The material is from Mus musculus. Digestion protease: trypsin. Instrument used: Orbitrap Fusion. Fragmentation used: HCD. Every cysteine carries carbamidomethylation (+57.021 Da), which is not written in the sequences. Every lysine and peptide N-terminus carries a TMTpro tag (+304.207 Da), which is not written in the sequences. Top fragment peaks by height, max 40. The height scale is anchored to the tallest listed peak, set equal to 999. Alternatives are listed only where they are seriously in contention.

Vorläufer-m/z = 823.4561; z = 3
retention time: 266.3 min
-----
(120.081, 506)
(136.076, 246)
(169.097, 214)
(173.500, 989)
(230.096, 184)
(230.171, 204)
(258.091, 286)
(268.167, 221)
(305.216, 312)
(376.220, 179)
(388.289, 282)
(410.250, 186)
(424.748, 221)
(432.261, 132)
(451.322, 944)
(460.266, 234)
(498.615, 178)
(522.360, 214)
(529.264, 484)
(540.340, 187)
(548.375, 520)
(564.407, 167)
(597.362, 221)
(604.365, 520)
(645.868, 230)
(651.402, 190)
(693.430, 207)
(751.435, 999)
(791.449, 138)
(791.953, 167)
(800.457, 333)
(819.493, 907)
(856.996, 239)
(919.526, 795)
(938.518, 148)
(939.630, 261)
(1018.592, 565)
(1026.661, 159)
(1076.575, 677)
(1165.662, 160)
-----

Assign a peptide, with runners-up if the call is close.
EGIFPAVFVQPCPAEAK [near certain]

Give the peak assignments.
751.435: b4
451.322: y1
819.493: y5
919.526: b6
1076.575: y7
1018.592: b7
604.365: b3
120.081: imm. F
305.216: cleaved tag
258.091: int(PC)
268.167: int(PAV)
169.097: int(PA)
522.360: y2
651.402: y3
410.250: y5^2
230.096: int(PC-CO)
1165.662: b8

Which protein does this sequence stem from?
SH3 domain-containing protein 19 (Sh3d19, Q91X43), residues 706 to 722.

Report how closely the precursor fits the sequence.
The calculated m/z is 823.4550, so the error is +1.4 ppm.

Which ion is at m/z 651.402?
The peak at m/z 651.402 is y3: the last 3 residues (EAK), charge 1+.